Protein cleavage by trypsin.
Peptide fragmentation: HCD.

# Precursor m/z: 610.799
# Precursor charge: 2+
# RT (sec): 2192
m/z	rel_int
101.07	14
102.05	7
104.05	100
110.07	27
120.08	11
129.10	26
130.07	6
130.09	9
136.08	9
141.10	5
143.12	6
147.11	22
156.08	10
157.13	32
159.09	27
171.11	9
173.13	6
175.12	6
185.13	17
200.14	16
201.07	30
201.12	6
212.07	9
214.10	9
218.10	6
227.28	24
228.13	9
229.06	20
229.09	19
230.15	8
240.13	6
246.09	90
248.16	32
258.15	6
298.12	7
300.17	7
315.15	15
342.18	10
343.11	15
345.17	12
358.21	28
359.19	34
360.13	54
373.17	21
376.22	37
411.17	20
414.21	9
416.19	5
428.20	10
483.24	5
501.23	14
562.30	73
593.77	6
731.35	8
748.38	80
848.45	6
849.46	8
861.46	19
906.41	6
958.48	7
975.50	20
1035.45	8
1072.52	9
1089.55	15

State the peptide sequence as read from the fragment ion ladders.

The precursor, m/z 610.799 with charge state 2+, has neutral mass 1219.583 Da.

y fragments, read from the C-terminus, starting with one water and one proton (19.018):
y1 147.11: +128.09 = K
y2 248.16: +101.05 = T
y3 376.22: +128.06 = Q
y4 562.30: +186.08 = W
y5 748.38: +186.08 = W
y6 861.46: +113.08 = L/I
y7 975.50: +114.04 = N
y8 1089.55: +114.05 = N
The last y ion falls 131.04 short of MH+, which corresponds to M

b ions read from the N-terminal end; the starting point is a proton (1.007):
b2 246.09: +245.08 = tentatively M + N, order unknown
b3 360.13: +114.04 = N

The peptide matched here is MNNIWWQTK; its mass is calculated as 1219.581 Da. Note that the steps do not separate L from I.

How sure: 99%
Explained peaks:
imm Q: 101.07
imm M: 104.05
y1-H2O+: 129.10
y1-NH3+: 130.09
y1+: 147.11
imm W: 159.09
internal NI-CO: 200.14
a2+: 218.10
internal NI: 228.13
b2-NH3+: 229.06
internal NN: 229.09
y2-H2O+: 230.15
b2+: 246.09
y2+: 248.16
internal IW: 300.17
internal WQ: 315.15
internal NNI: 342.18
b3-NH3+: 343.11
internal WW-CO: 345.17
y3-H2O+: 358.21
y3-NH3+: 359.19
b3+: 360.13
internal WW: 373.17
y3+: 376.22
internal NIW: 414.21
internal WQT: 416.19
internal WWQ: 501.23
y4+: 562.30
y5-NH3+: 731.35
y5+: 748.38
y6+: 861.46
y7-NH3+: 958.48
y7+: 975.50
y8-NH3+: 1072.52
y8+: 1089.55